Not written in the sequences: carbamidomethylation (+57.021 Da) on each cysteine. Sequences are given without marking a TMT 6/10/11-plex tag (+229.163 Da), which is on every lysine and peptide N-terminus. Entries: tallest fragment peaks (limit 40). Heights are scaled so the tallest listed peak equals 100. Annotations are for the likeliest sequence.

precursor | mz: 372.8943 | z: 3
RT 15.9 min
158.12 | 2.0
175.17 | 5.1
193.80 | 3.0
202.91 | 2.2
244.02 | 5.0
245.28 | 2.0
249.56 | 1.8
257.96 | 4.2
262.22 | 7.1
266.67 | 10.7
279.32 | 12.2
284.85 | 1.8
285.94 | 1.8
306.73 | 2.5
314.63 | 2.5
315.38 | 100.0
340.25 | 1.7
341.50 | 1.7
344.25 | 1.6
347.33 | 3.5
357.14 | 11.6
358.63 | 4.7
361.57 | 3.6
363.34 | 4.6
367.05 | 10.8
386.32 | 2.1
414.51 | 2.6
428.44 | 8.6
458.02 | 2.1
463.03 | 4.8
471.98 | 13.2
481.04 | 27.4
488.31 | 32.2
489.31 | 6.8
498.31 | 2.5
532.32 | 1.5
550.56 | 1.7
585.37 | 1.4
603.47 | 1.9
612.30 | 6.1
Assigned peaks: y(1) +R (175.17), y(2) +S (262.22), y(4) +LL (488.31), b(1) +R (386.32), b(1)++ (193.80), b(3)++ +QD (315.38), b(5)++ +LL (428.44), b(6)++ +S (471.98), y(1)-NH3 (158.12), y(3)-H2O or y(6)-H2O++ (357.14), p-H2O+++ (367.05), y(4) 13C (489.31)
Peptide matches:
- RQDLLSR (prob. 95%)
Molecular formula: C44[13C]4H86N15[15N]O14 | Calculated mass: 1115.6614 Da | Precursor error: -0.3 ppm | Share of listed intensity explained: 63% | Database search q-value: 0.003 | Protein: Epiplakin (EPPK1, P58107) | Organism: Homo sapiens | Measured neutral mass: 1115.661 Da

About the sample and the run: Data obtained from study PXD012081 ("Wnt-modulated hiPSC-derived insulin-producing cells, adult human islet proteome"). Species: Homo sapiens. Protein digestion was performed with trypsin. The spectra come from Orbitrap Fusion, and fragmentation was by CID. MS2 resolution: low (0.5 m/z tolerance).